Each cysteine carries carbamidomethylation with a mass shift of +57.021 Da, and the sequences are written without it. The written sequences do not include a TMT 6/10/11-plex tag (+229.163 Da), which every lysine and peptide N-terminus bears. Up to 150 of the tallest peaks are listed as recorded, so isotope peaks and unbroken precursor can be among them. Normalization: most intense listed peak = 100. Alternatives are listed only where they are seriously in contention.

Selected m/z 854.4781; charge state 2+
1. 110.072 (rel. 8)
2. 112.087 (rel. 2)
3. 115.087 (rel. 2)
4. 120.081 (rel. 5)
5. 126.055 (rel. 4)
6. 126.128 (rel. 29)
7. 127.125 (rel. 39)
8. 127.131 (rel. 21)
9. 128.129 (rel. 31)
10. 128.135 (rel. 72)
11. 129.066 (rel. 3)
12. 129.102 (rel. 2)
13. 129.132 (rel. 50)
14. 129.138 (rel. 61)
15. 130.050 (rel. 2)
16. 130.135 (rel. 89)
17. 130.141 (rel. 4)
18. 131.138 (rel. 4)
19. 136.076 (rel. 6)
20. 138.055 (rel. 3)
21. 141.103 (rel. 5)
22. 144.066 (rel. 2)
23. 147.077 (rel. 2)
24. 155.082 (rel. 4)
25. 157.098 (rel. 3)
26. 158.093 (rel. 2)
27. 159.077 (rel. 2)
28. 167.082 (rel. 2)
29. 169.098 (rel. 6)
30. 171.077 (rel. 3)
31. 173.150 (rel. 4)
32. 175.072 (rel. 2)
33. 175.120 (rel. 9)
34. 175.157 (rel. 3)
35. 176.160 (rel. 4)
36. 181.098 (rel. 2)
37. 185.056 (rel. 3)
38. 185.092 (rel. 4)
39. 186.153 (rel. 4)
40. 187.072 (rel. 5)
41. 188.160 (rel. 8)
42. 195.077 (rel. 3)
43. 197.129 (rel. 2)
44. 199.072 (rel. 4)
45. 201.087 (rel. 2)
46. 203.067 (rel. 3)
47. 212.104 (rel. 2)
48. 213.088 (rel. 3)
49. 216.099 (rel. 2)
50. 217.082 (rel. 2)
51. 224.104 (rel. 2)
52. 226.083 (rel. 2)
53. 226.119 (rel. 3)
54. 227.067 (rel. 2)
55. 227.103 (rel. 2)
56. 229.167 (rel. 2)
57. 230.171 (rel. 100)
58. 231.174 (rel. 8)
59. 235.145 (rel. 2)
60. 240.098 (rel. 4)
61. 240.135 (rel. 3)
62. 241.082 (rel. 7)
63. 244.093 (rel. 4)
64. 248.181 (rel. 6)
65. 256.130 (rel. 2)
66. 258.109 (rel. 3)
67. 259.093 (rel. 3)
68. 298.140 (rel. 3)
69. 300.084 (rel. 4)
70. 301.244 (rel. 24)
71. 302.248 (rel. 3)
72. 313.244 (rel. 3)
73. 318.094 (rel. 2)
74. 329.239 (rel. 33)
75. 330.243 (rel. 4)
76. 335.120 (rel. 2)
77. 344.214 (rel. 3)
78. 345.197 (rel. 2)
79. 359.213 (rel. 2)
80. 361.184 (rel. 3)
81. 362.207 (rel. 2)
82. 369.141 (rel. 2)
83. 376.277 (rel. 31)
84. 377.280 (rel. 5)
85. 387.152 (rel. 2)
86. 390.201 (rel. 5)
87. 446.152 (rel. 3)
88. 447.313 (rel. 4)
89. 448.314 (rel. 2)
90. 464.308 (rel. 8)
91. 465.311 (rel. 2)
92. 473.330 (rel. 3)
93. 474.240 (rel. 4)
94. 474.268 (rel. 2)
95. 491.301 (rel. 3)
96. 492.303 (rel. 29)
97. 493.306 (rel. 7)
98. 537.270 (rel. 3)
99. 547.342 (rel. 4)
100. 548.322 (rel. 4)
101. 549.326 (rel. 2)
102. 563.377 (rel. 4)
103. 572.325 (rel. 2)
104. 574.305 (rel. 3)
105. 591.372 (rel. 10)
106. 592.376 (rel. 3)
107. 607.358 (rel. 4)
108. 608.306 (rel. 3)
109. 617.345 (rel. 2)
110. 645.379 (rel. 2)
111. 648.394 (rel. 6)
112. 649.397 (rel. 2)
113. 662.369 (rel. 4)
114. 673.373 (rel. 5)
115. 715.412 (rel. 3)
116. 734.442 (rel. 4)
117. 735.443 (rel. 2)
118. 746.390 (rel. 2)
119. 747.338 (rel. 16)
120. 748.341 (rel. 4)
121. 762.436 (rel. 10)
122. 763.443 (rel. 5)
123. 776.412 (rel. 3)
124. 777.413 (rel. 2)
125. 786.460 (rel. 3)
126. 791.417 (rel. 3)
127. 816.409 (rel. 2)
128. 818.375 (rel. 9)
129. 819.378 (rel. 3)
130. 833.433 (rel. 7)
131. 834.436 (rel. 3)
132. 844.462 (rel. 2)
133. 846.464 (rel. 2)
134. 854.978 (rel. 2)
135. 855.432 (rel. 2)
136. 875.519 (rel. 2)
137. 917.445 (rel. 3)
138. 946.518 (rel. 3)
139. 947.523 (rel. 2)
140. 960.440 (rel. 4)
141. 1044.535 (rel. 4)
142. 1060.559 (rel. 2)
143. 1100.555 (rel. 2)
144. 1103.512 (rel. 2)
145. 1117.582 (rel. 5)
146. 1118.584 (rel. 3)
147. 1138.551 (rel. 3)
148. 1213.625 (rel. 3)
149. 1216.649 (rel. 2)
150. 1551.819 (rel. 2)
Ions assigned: [(376.28, "y1"), (491.30, "y2"), (548.32, "y3"), (662.37, "y4"), (776.41, "y5"), (833.43, "y6"), (946.52, "y7"), (1060.56, "y8"), (1117.58, "y9"), (1216.65, "y10"), (329.24, "b1"), (492.30, "b2"), (591.37, "b3"), (648.39, "b4"), (762.44, "b5"), (875.52, "b6"), (816.41, "y6-NH3"), (1100.56, "y9-NH3"), (301.24, "a1"), (464.31, "a2"), (563.38, "a3"), (734.44, "a5"), (136.08, "imm Y"), (230.17, "tag ion"), (126.13, "tag reporter"), (127.13, "tag reporter"), (127.13, "tag reporter"), (128.13, "tag reporter"), (128.14, "tag reporter"), (129.13, "tag reporter"), (129.14, "tag reporter"), (130.14, "tag reporter"), (130.14, "tag reporter"), (131.14, "tag reporter"), (231.17, "tag ion 13C"), (302.25, "a1 13C"), (330.24, "b1 13C"), (377.28, "y1 13C"), (465.31, "a2 13C"), (493.31, "b2 13C"), (549.33, "y3 13C"), (592.38, "b3 13C"), (649.40, "b4 13C"), (735.44, "a5 13C"), (763.44, "b5 13C"), (777.41, "y5 13C"), (834.44, "y6 13C"), (947.52, "y7 13C"), (1118.58, "y9 13C")]
Possible peptides:
1. VYVGNLGNNGN[+0.9840]K, 70%
2. VYVGNLGNN[+0.9840]GNK, 30%
Positional isomers that this scan does not fully resolve.
Precursor neutral mass: 1706.942 Da

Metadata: Organism(s): Mus musculus. Conditions of this sample: strain: C57BL/6J; material: pancreatic islets.